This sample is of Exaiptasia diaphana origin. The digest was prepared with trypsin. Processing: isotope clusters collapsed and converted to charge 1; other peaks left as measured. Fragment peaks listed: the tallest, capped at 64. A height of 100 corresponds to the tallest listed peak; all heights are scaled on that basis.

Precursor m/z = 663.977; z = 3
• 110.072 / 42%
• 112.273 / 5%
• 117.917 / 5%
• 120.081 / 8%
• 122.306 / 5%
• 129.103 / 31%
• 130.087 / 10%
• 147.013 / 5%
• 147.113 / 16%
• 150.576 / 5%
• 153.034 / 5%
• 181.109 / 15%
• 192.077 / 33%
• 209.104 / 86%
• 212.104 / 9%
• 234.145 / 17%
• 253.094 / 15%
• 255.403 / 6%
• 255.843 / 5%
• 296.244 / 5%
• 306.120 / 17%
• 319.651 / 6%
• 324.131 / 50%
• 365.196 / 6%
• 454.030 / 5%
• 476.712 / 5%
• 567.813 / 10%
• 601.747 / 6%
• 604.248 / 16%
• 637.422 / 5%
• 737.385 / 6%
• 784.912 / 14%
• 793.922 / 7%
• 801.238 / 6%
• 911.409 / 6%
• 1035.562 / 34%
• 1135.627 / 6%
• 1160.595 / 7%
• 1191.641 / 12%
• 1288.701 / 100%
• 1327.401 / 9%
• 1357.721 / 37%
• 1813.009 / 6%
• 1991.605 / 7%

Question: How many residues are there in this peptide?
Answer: Number of residues: 18.

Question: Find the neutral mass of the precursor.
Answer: 1988.909 Da. Working: subtract the proton mass 1.00728 from the m/z, then multiply by 3.

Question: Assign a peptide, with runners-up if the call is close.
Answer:
* AHDPNS[Phospho]PGVSNRPSLFSK, 99%

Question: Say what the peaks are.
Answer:
1288.701: y12
209.104: b2
324.131: b3
110.072: Imm-H
1357.721: y13-H3PO4
1035.562: y9
129.103: y1-H2O
306.120: b3-H2O
234.145: y2
604.248: b6-H3PO4
147.113: y1
253.094: internal HD
181.109: a2
784.912: y15-H3PO4++
1191.641: y11
130.087: y1-NH3
567.813: y10++
212.104: internal PN
120.081: Imm-F